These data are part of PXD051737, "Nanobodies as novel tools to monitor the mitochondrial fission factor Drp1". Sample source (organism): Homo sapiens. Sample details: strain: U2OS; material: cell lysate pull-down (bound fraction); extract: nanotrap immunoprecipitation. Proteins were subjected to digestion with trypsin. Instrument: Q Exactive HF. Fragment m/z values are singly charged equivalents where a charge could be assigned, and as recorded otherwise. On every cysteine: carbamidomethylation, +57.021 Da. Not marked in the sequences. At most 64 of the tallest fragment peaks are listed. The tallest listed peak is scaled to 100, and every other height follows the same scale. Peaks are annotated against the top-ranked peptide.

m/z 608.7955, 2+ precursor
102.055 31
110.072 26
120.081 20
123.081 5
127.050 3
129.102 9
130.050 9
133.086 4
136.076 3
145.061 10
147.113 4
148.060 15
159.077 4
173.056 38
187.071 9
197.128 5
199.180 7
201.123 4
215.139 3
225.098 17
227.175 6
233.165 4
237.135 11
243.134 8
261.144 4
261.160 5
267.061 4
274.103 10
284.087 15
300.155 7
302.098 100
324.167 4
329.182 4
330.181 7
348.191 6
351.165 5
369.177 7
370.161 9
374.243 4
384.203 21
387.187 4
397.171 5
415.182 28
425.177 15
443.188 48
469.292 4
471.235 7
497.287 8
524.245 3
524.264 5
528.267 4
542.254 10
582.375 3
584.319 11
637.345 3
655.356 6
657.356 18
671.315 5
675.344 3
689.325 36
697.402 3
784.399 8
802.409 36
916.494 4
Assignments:
* 302.098 = b3
* 443.188 = y4
* 173.056 = b2
* 689.325 = y6
* 802.409 = y7
* 102.055 = Imm-E
* 415.182 = b4
* 110.072 = Imm-H
* 384.203 = FVH internal
* 120.081 = Imm-F
* 225.098 = HS internal
* 148.060 = y1
* 425.177 = y4-H2O
* 284.087 = b3-H2O
* 237.135 = VH internal
* 145.061 = a2
* 542.254 = y5
* 274.103 = a3
* 130.050 = y1-H2O
* 187.071 = GE internal
* 784.399 = y7-H2O
* 497.287 = LFVH internal
* 243.134 = EL internal
* 471.235 = FVHS internal
* 300.155 = GEL internal
* 199.180 = LL-CO internal
* 227.175 = LL internal
* 397.171 = b4-H2O
* 671.315 = y6-H2O
* 261.160 = LF internal
* 233.165 = LF-CO internal
* 528.267 = b5
* 387.187 = a4
* 159.077 = SA internal
* 324.167 = VHS internal
* 374.243 = LLF internal
* 524.245 = y5-H2O
* 215.139 = EL-CO internal
Likeliest peptide: DGELLFVHSAE [99%]
Modified residues: none; Mass error: -0.6 ppm; Explained intensity: 81%; Backbone bonds with an ion: 7 of 10; Source protein: Calpain-2 catalytic subunit (CAPN2, P17655); Measured neutral mass: 1215.576 Da; Cleavage: one end was not made by the enzyme; Residues whose order the peaks leave open: D1-G2, H8-A10